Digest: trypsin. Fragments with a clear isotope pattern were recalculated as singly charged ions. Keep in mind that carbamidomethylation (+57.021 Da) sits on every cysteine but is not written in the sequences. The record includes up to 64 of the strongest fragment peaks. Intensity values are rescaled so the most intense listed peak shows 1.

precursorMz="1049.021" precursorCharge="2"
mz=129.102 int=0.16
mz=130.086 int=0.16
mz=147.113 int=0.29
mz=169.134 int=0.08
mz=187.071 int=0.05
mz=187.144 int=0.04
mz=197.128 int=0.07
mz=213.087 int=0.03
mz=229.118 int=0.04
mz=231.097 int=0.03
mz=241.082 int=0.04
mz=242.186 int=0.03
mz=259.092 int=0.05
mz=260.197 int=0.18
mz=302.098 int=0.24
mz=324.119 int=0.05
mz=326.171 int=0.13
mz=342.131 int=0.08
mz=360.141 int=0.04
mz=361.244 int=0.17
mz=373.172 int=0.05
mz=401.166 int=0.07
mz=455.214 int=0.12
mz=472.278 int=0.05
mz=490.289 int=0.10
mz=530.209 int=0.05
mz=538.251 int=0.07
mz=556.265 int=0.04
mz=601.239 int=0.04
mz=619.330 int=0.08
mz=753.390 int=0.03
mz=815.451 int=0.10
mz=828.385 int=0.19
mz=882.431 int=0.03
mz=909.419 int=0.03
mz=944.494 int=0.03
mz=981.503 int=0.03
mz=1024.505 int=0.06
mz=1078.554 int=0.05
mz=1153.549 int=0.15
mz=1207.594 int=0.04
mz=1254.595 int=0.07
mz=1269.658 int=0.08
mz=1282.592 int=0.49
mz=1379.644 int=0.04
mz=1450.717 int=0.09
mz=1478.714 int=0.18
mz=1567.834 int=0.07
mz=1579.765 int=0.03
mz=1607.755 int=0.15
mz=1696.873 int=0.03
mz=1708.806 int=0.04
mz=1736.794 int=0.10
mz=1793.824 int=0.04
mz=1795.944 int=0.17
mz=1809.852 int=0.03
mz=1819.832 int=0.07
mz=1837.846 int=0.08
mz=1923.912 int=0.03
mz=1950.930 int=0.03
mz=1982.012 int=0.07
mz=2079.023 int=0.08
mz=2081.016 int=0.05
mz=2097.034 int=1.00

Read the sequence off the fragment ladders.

In neutral form, the 2+ precursor at m/z 1049.021 has a mass of 2096.027 Da.

Reading the y ions from the C-terminus, with water plus a proton (19.018) as the start:
y1 147.113: +128.095 = K
y2 260.197: +113.084 = L/I
y3 361.244: +101.047 = T
y4 490.289: +129.045 = E
y5 619.330: +129.041 = E
y7 815.451: +196.121 = possibly P + V (order not shown)
y8 944.494: +129.043 = E
y ion 1269.658: +325.164 = an open gap
y ion 1567.834: +298.176 = an open gap
y ion 1696.873: +129.039 = E
y ion 1795.944: +99.071 = V
y ion 1982.012: +186.068 = possibly W, or A + D, or E + G (order not shown)
The last y ion falls 115.02 short of MH+, which corresponds to D

For the b series, read from the N-terminus and start from a proton (1.007):
b ion 187.071: +186.064 = possibly W, or A + D, or E + G (order not shown)
b ion 302.098: +115.027 = D
b ion 401.166: +99.068 = V
b ion 530.209: +129.043 = E
b ion 828.385: +298.176 = an open gap
b ion 1024.505: +196.120 = possibly P + V (order not shown)
b ion 1153.549: +129.044 = E
b ion 1282.592: +129.043 = E
b ion 1379.644: +97.052 = P
b ion 1478.714: +99.070 = V
b ion 1607.755: +129.041 = E
b ion 1736.794: +129.039 = E
b ion 1837.846: +101.052 = T
b ion 1950.930: +113.084 = L/I
Spacing between the final b ion and MH+ minus water: 128.09 = K

Between the cleavages of b 187.071 and y 1982.012, by the precursor mass: 71.04 = A

Together the steps give DADVE[298.176][196.120]EEPVEETLK, with each open stretch written as its mass. L stands for leucine or isoleucine, which have the same mass.

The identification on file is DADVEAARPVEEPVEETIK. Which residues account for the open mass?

Gap 298.176 -> AAR (298.175)
Gap 196.120 -> PV (196.121)
The whole peptide comes to 2096.027 Da, against 2096.027 measured.

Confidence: almost certain
Peak annotations:
147.113 → y1 +K
260.197 → y2 +I
361.244 → y3 +T
490.289 → y4 +E
619.330 → y5 +E
815.451 → y7 +PV
944.494 → y8 +E
1269.658 → y11 +PVE
1567.834 → y14 +AAR
1696.873 → y15 +E
1795.944 → y16 +V
1982.012 → y18 +AD
187.071 → b2 +DA
302.098 → b3 +D
401.166 → b4 +V
530.209 → b5 +E
828.385 → b8 +AAR
1024.505 → b10 +PV
1153.549 → b11 +E
1282.592 → b12 +E
1379.644 → b13 +P
1478.714 → b14 +V
1607.755 → b15 +E
1736.794 → b16 +E
1837.846 → b17 +T
1950.930 → b18 +I
129.102 → y1-H2O
130.086 → y1-NH3
242.186 → y2-H2O
472.278 → y4-H2O
1819.832 → b17-H2O
373.172 → a4
1254.595 → a12
1450.717 → a14
1579.765 → a15
1708.806 → a16
1809.852 → a17
2097.034 → precursor
169.134 → int(PV-CO)
197.128 → int(PV)
213.087 → int(ET-H2O)
229.118 → int(VE)
231.097 → int(ET)
241.082 → int(EE-H2O)
259.092 → int(EE)
326.171 → int(PVE)
342.131 → int(EET-H2O)
360.141 → int(EET)
455.214 → int(PVEE)
556.265 → int(PVEET)